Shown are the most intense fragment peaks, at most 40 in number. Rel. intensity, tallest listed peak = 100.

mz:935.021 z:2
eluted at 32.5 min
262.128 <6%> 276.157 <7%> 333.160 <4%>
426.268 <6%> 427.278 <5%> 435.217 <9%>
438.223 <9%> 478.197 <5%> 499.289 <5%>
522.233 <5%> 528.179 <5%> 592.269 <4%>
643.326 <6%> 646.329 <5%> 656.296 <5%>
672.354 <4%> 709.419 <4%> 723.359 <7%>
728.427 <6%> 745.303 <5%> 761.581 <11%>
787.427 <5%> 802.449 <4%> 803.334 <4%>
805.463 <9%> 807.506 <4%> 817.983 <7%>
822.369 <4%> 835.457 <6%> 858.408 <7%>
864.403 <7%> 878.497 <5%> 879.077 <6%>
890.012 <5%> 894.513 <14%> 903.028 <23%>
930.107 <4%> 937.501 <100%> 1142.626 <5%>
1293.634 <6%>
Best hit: M(+15.99)IEQGVIGGIKPIIQEK [low]
Measured neutral mass: 1868.027 Da
Identified fragments: 276.157 is y2, 1142.626 is b11, 499.289 is y4-H2O, 709.419 is y6-H2O, 656.296 is b6-H2O, 903.028 is precursor-CH4SO++

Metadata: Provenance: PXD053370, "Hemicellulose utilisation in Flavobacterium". The specimen is from Flavobacterium sp. F52. Sample details: material: whole cells; medium: minimal A medium with glucose. The peptides result from digestion with trypsin. Acquisition was done on Orbitrap Fusion.